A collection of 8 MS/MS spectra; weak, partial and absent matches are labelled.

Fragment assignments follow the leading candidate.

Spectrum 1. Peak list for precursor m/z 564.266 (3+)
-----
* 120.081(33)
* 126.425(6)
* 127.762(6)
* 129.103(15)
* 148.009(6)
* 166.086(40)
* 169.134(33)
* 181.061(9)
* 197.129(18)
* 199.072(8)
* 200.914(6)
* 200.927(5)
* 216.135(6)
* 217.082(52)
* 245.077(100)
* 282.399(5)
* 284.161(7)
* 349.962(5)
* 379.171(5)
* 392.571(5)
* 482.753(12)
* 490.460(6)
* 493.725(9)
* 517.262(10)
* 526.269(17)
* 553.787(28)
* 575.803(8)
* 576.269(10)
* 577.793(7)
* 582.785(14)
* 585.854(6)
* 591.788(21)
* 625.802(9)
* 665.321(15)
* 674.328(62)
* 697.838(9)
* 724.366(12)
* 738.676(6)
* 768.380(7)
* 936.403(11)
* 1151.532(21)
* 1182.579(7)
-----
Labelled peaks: 166.086 -> y1 +F, 936.403 -> y8, 1151.532 -> y10 +SK, 576.269 -> y10++, 625.802 -> y11++ +V, 674.328 -> y12++ +P, 245.077 -> b2 +DE, 697.838 -> b13++, 665.321 -> y12-H2O++, 217.082 -> a2, 169.134 -> int. VP-CO, 197.129 -> int. VP, 216.135 -> int. SK, 284.161 -> int. PVS, 120.081 -> Imm-F
First choice: DEVPVSKGRHSDSMF
Estimated confidence: near certain
Explained intensity: 63% | Protein: Uncharacterized protein LOC113494676 isoform X1 (LOC113494676, A0A7E5VKP1)

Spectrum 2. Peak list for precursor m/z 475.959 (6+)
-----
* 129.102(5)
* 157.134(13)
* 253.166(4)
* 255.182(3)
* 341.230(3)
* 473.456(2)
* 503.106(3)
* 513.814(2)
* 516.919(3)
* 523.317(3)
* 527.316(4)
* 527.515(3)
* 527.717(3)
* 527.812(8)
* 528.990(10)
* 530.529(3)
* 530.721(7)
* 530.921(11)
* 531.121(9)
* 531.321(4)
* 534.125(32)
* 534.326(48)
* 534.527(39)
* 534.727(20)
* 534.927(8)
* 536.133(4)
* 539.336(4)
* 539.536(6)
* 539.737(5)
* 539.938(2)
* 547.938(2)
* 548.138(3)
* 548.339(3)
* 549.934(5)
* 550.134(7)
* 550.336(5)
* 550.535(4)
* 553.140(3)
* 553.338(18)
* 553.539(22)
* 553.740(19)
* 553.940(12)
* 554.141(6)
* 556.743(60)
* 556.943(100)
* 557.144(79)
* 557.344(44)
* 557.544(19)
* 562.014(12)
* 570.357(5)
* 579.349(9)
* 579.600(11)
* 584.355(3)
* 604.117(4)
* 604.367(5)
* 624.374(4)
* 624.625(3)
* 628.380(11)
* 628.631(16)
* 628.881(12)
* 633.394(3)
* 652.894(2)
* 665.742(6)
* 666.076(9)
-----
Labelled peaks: 528.990 -> y12+++, 562.014 -> y13+++ +V, 633.394 -> y15+++ +TI, 665.742 -> y16+++ +P, 341.230 -> b3 +AIR, 527.812 -> b9++, 584.355 -> b10++ +I, 157.134 -> a2, 666.076 -> y16+++ 13C
First choice: AIRPVYRPTIVKKRTKRFIRHQS
Estimated confidence: very likely
Explained intensity: 8% | Protein: 60S ribosomal protein L32 (LOC113505587, A0A7E5WVI9)

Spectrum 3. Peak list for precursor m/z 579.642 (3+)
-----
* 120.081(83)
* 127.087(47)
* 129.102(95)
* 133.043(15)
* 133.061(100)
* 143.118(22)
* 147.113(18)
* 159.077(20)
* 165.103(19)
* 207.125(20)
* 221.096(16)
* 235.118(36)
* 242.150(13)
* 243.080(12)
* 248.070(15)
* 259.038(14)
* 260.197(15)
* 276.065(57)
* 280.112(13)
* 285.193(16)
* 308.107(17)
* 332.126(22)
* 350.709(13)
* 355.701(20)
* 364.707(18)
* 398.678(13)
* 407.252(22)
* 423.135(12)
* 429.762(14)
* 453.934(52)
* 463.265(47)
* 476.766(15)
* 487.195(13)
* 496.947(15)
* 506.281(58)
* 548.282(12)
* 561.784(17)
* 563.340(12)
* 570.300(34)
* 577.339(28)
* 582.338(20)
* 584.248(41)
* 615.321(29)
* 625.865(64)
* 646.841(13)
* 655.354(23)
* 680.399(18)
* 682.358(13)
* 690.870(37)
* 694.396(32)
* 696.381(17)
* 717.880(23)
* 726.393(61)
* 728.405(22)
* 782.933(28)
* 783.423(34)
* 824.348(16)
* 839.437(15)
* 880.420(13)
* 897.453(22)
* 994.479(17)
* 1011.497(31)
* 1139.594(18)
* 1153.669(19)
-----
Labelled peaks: 221.096 -> y2 +MA, 487.195 -> y4 +HE, 584.248 -> y5 +P, 615.321 -> b6, 728.405 -> b7 +L, 364.707 -> b7++, 1153.669 -> b11, 577.339 -> b11++, 625.865 -> b12++ +P, 694.396 -> b13++ +H, 332.126 -> y3-H2O, 355.701 -> b7-H2O++, 476.766 -> b9-NH3++
First choice: DSARGKLLQLAPHEMA
Estimated confidence: very likely
Explained intensity: 20% | Protein: U5 small nuclear ribonucleoprotein 200 kDa helicase (LOC113505650, A0A7E5WTU0)

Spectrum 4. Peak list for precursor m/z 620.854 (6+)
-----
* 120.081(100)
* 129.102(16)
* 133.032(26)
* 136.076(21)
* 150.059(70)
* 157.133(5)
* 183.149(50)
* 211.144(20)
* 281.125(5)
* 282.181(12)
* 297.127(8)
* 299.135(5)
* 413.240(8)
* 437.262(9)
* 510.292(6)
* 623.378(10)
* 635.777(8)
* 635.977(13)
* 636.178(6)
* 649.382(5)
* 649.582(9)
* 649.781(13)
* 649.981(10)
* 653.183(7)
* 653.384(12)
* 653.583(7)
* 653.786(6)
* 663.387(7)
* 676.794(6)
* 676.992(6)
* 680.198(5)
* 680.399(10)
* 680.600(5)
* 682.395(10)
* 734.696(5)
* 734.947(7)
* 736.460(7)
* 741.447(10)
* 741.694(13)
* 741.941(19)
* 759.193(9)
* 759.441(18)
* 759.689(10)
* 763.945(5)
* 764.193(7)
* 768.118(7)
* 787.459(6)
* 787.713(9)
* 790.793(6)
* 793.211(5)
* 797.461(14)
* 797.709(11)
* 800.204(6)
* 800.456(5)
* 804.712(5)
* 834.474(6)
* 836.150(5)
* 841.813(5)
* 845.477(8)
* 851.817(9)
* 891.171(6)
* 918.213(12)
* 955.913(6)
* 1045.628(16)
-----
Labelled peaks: 150.059 -> y1 +M, 297.127 -> y2 +F, 211.144 -> b2 +PL, 282.181 -> b3 +A, 510.292 -> b5 +ID, 623.378 -> b6 +L, 736.460 -> b7 +L, 437.262 -> b8++ +H, 183.149 -> a2, 281.125 -> int. PNS-H2O, 299.135 -> int. PNS, 413.240 -> int. LAID, 120.081 -> Imm-F, 136.076 -> Imm-Y
First choice: PLAIDLLHPSPASEKRKHKLKRLVPHPNSYFM
Estimated confidence: very likely
Explained intensity: 43% | Protein: 40S ribosomal protein S27 (LOC113499356, A0A7E5W4Q2)

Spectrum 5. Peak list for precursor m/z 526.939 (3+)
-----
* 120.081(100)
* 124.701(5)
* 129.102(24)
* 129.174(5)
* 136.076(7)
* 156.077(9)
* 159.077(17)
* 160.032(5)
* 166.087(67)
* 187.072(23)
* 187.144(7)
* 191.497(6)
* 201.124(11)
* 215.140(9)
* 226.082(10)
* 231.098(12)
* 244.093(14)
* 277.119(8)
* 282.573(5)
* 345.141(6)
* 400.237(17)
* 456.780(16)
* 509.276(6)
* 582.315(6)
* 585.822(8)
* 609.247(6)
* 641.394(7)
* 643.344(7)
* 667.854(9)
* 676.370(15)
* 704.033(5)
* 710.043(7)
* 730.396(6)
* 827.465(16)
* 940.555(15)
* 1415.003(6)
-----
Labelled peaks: 166.087 -> y1 +F, 187.072 -> b2 +DA, 643.344 -> b6, 827.465 -> b8 +AI, 940.555 -> b9 +I, 585.822 -> b11++ +TE, 277.119 -> y2-H2O, 159.077 -> a2, 187.144 -> int. IT-CO, 215.140 -> int. IT, 226.082 -> int. EN-H2O, 231.098 -> int. TE, 244.093 -> int. EN, 345.141 -> int. TEN, 120.081 -> Imm-F
First choice: DAAKKEAIITENEF
Estimated confidence: very likely
Explained intensity: 63% | Protein: Titin homolog (LOC113500926, A0A7E5WB68)

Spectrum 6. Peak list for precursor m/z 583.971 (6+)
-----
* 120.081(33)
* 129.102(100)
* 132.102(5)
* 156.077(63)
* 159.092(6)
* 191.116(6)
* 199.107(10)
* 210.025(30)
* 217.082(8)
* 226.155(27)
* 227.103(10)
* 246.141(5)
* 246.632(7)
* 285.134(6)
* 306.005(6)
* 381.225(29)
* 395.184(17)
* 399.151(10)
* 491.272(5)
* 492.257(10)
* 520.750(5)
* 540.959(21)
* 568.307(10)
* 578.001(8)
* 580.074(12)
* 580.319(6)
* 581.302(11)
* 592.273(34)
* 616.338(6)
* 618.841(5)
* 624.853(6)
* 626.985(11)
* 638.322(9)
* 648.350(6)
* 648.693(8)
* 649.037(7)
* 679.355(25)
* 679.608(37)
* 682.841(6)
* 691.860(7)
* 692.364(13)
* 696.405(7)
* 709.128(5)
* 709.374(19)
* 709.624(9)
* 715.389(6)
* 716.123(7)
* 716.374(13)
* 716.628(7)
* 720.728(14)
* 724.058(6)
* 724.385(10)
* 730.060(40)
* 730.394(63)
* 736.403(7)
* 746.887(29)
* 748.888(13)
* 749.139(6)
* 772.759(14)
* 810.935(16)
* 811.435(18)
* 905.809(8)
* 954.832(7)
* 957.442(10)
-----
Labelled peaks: 156.077 -> y1 +H, 381.225 -> y3 +PK, 191.116 -> y3++, 638.322 -> y5 +EQ, 957.442 -> y8 +GDF, 592.273 -> y10++ +PE, 395.184 -> y10+++, 626.985 -> y16+++, 520.750 -> b8++, 682.841 -> b11++ +PVQ, 746.887 -> b12++ +K, 810.935 -> b13++ +K, 540.959 -> b13+++, 692.364 -> b17+++, 730.060 -> b18+++ +L, 772.759 -> b19+++ +K, 491.272 -> y4-H2O, 492.257 -> y4-NH3, 246.632 -> y4-NH3++, 217.082 -> a2, 399.151 -> int. PEGD, 568.307 -> int. PKDNL, 696.405 -> int. PKDNLK, 120.081 -> Imm-F, 159.092 -> Imm-W, 730.394 -> b18+++ 13C, 811.435 -> b13++ 13C
First choice: DEWRPAERPVQKKPKDNLKPEGDFEQPKH
Estimated confidence: very likely
Explained intensity: 51% | Protein: Titin isoform X1 (LOC113495447, A0A7E5VNR1)

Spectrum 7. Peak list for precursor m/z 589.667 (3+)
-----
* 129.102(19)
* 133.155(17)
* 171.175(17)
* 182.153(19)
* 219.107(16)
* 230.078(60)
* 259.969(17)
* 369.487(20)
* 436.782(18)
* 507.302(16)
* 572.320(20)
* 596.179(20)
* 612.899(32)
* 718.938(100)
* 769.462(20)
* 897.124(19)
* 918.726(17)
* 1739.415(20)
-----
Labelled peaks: 612.899 -> y10++, 718.938 -> y12++ +PD, 769.462 -> y13++ +T, 230.078 -> b2 +DN, 129.102 -> y1-H2O
First choice: DNTPDTAQKHKKKKK
Estimated confidence: toss-up

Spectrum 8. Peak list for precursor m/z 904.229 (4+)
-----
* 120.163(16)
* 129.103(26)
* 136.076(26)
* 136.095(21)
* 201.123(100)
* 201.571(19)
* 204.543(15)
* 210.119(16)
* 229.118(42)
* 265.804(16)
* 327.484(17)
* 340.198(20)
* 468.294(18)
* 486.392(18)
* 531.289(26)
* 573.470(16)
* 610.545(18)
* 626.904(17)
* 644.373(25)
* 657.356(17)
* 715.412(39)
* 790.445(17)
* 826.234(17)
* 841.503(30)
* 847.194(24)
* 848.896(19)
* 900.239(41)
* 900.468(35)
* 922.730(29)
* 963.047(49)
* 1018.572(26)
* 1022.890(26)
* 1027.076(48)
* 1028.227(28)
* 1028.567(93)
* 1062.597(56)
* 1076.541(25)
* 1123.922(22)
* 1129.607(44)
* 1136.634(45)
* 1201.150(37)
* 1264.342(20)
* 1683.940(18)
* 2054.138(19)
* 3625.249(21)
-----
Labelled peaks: 531.289 -> y4, 644.373 -> y5 +L, 715.412 -> y6 +A, 841.503 -> y15++, 963.047 -> y17++ +NE, 1027.076 -> y18++ +Q, 1062.597 -> y19++ +A, 1028.227 -> y27+++, 847.194 -> y30++++ +SSE, 229.118 -> b2 +DL, 900.468 -> b24+++, 1018.572 -> y18-NH3++, 201.123 -> a2, 340.198 -> int. PKN, 468.294 -> int. PKNK, 1028.567 -> y27+++ 13C
First choice: DLSSEPKNKSQEFAQNEIIRLAAESLALQERV
Estimated confidence: very likely
Explained intensity: 50% | Protein: Unconventional myosin-Va isoform X1 (LOC113499869, A0A7E5W6V9)

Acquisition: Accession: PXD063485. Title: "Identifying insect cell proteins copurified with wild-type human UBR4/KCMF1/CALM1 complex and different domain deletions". The sample comes from Trichoplusia ni. Sample details: strain: High Five cells; material: purified recombinant human UBR4/KCMF1/CALM1 complex with copurified insect proteins; extract: HisTrap affinity and size-exclusion purification. The proteins underwent Asp-N digestion. For these measurements the instrument was Orbitrap Exploris 480 and fragmentation was done by HCD.